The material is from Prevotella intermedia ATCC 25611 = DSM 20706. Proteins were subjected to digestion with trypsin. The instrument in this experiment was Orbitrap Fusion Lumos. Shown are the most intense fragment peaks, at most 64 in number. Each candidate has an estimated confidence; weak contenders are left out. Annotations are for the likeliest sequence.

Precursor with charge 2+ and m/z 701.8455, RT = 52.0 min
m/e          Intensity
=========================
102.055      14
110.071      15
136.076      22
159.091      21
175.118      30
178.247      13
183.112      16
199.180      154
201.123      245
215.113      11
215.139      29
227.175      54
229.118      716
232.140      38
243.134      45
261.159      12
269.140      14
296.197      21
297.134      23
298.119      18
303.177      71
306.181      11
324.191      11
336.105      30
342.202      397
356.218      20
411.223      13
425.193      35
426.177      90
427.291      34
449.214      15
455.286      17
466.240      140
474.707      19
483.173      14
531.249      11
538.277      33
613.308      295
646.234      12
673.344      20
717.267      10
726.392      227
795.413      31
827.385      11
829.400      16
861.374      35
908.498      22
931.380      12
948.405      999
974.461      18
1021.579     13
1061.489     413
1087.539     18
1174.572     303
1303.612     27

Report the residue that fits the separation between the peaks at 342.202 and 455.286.
Observed 113.084, residue mass 113.084, matched to leucine or isoleucine (L/I).

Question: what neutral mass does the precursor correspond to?
Using (m/z − 1.00728) × 2, the mass is 1401.676 Da.

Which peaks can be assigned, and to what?
175.118  y1 +R
232.140  y2 +G
303.177  y3 +A
466.240  y4 +Y
613.308  y5 +F
726.392  y6 +L
948.405  y7 +C(+119.00)
474.707  y7²⁺
1061.489  y8 +I
531.249  y8²⁺
1174.572  y9 +L
1303.612  y10 +E
229.118  b2 +VE
342.202  b3 +L
455.286  b4 +I
215.113  y2-NH3
449.214  y4-NH3
931.380  y7-NH3
324.191  b3-H2O
201.123  a2
427.291  a4
199.180  internal LI-CO
215.139  internal EL-CO
227.175  internal LI
243.134  internal EL
261.159  internal LF
336.105  internal IC(+119.00)
356.218  internal ELI
483.173  internal C(+119.00)LF
646.234  internal C(+119.00)LFY
102.055  imm. E
136.076  imm. Y

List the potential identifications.
VELIC(+119.00)LFYAGR
ID confidence: high, 90%

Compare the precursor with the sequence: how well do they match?
The error is -1.4 ppm relative to the theoretical m/z of 701.8465.

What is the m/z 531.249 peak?
m/z 531.249, ion y8²⁺, the last 8 residues (ICLFYAGR), charge 2+.